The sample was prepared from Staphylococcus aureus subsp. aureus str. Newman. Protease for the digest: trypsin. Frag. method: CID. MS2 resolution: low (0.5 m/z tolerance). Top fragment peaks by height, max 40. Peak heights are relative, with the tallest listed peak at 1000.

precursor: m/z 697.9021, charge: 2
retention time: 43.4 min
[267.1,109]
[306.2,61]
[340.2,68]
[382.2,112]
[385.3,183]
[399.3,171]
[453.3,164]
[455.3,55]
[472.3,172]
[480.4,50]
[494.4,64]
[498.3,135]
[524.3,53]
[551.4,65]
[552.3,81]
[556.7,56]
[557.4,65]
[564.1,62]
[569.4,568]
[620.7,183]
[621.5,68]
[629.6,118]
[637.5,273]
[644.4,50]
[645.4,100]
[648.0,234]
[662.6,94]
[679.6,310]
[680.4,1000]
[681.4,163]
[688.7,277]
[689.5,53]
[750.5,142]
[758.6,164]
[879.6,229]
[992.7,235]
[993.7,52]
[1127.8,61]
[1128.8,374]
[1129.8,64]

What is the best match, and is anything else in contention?
#1 HEK(+8.01)LELPASNIK(+8.01) - near certain

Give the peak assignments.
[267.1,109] b2
[306.2,61] unassigned
[340.2,68] unassigned
[382.2,112] unassigned
[385.3,183] b3-18
[399.3,171] unassigned
[453.3,164] unassigned
[455.3,55] unassigned
[472.3,172] unassigned
[480.4,50] unassigned
[494.4,64] unassigned
[498.3,135] b4-18
[524.3,53] unassigned
[551.4,65] unassigned
[552.3,81] unassigned
[556.7,56] unassigned
[557.4,65] unassigned
[564.1,62] unassigned
[569.4,568] unassigned
[620.7,183] unassigned
[621.5,68] unassigned
[629.6,118] y11^2
[637.5,273] y6
[644.4,50] unassigned
[645.4,100] b5
[648.0,234] unassigned
[662.6,94] unassigned
[679.6,310] unassigned
[680.4,1000] unassigned
[681.4,163] unassigned
[688.7,277] unassigned
[689.5,53] unassigned
[750.5,142] y7
[758.6,164] b6
[879.6,229] y8
[992.7,235] y9
[993.7,52] y9 13C
[1127.8,61] b10
[1128.8,374] y10
[1129.8,64] y10 13C

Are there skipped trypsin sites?
None.

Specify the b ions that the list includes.
b2, b5, b6 and b10.